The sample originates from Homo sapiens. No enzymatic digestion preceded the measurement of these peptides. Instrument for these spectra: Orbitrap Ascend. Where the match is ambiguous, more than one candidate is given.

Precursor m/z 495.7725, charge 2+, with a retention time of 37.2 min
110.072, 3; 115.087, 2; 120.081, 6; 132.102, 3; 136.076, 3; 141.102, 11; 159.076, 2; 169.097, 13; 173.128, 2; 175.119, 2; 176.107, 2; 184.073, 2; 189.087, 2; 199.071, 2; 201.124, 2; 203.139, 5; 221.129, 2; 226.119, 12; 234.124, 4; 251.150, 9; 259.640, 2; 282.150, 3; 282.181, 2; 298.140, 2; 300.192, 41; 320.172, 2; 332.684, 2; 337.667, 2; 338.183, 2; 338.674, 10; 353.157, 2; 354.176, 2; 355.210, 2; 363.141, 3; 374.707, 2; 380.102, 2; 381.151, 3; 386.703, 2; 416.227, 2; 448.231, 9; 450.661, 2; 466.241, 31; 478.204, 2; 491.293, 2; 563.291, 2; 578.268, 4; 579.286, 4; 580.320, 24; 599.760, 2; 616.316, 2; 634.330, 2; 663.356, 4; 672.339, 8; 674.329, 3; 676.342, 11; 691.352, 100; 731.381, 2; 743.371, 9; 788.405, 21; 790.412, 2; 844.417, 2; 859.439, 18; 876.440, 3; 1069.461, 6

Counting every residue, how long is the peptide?
Residue count: 9.

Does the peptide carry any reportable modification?
Negative.

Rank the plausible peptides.
IHSQPQPAL
Conf.: very strong

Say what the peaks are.
132.102 is y1 | 203.139 is y2 | 300.192 is y3 | 251.150 is b2 | 338.183 is b3 | 466.241 is b4 | 563.291 is b5 | 282.150 is b5 2+ | 691.352 is b6 | 788.405 is b7 | 859.439 is b8 | 282.181 is y3-H2O | 320.172 is b3-H2O | 448.231 is b4-H2O | 674.329 is b6-NH3 | 337.667 is b6-NH3 2+ | 663.356 is a6 | 141.102 is int. PA-CO | 169.097 is int. PA | 226.119 is int. QP | 353.157 is int. HSQ | 354.176 is int. QPQ | 110.072 is imm. H

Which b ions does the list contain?
b2, b3, b4, b5, b6, b7 and b8.